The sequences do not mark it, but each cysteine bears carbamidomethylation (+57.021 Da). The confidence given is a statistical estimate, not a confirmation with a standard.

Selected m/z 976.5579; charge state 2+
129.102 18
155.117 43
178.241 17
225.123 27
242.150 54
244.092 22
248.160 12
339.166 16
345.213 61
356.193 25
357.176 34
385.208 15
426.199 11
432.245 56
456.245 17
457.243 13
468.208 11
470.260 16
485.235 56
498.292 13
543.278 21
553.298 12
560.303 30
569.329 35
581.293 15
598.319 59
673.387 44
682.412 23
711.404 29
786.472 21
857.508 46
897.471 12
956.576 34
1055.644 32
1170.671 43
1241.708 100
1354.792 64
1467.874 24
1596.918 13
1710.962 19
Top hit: unassigned
Observed mass: 1951.101 Da

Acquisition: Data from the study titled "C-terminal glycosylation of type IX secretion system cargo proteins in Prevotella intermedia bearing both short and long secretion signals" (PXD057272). Sample from Prevotella intermedia ATCC 25611 = DSM 20706. Digested with trypsin. The experiment used Orbitrap Fusion Lumos as its mass spectrometer.